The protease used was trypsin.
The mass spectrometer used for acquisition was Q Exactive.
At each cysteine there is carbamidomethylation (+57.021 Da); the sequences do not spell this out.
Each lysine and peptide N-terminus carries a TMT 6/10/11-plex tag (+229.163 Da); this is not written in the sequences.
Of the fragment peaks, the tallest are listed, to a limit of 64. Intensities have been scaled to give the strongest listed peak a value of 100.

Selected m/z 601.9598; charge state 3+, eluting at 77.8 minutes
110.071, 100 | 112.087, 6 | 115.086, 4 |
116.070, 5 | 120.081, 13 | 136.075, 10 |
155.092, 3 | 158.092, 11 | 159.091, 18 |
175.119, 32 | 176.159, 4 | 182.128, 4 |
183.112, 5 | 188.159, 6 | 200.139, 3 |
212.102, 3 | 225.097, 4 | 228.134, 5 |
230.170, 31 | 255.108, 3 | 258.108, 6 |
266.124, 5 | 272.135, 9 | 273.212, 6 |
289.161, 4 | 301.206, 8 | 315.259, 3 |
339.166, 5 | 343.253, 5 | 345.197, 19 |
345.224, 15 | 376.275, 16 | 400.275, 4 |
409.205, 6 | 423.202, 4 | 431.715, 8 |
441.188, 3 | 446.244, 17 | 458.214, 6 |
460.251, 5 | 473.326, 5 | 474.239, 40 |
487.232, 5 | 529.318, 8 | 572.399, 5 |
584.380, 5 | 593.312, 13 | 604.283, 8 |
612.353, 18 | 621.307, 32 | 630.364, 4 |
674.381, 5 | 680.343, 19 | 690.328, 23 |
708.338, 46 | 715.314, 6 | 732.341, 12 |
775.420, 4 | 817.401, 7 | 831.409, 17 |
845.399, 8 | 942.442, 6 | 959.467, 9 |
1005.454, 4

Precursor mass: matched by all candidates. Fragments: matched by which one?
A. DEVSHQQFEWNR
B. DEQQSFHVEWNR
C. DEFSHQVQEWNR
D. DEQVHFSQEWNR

C
b and y ions that find a matching peak: 5 for A, 6 for B, 13 for C and 6 for D.

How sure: confident, 99%
Interpreted peaks: H immonium = 110.071, b4 = 708.338, b2 = 474.239, b3 = 621.307, y1 = 175.119, intact tag = 230.170, b4-H2O = 690.328, a4 = 680.343, b1 = 345.197, W immonium = 159.091, a2 = 446.244, y6 = 831.409, F immonium = 120.081, a3 = 593.312, y5 = 732.341, y1-NH3 = 158.092, y7 = 959.467, y2-NH3 = 272.135, b5 = 845.399, y4 = 604.283, a5 = 817.401, y7-NH3 = 942.442, y5-NH3 = 715.314, R-NH3 immonium = 112.087, y3-NH3 = 458.214, internal QE = 258.108, internal QV = 228.134, b6++ = 487.232, internal HQ = 266.124, y2 = 289.161, internal SH = 225.097, b5++ = 423.202, internal QV-CO = 200.139